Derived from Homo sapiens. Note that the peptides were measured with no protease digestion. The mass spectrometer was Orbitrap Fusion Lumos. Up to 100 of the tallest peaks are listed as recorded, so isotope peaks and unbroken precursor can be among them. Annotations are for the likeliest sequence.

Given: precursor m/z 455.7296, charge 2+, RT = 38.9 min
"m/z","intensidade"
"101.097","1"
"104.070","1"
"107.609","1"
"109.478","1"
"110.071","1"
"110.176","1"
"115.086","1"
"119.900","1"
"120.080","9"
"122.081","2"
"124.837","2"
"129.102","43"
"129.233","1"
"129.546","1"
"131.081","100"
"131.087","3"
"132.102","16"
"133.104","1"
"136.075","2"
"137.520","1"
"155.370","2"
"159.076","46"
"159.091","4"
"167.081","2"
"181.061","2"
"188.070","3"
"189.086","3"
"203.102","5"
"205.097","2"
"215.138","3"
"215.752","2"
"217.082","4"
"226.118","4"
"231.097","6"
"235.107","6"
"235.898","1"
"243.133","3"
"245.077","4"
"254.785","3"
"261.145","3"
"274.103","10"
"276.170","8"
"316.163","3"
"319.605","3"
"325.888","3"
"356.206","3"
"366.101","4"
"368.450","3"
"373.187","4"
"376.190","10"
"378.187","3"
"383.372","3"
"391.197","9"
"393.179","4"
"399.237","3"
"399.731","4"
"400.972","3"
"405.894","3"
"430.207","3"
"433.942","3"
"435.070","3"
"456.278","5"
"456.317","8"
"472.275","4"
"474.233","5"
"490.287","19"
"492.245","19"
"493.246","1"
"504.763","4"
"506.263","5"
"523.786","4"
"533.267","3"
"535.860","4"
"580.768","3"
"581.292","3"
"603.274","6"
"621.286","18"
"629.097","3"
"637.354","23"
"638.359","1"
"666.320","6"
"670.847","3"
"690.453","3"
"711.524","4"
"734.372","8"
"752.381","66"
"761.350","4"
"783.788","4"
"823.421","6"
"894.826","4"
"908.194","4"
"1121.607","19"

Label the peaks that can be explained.
132.102 is y_1, 261.145 is y_2, 490.287 is y_4, 637.354 is y_5, 752.381 is y_6, 823.421 is y_7, 159.076 is b_2, 274.103 is b_3, 243.133 is y_2-H2O, 472.275 is y_4-H2O, 734.372 is y_6-H2O, 761.350 is b_7-H2O, 131.081 is a_2, 203.102 is internal-TE-CO, 231.097 is internal-TE, 276.170 is internal-FK, 391.197 is internal-DFK, 492.245 is internal-DFKT, 506.263 is internal-FKTE, 120.080 is immonium F, 133.104 is y_1 13C, 493.246 is internal-DFKT 13C, 638.359 is y_5 13C

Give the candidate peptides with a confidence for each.
1) SADFKTEL 99%

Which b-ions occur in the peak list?
b2 and b3.

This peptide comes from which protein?
Eukaryotic peptide chain release factor subunit 1 (ETF1, P62495), residues 229 to 236.

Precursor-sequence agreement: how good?
Compared with the calculated m/z (455.7295), the error amounts to +0.3 ppm.

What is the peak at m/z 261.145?
m/z 261.145 is y_2: the last 2 residues (EL), charge 1+.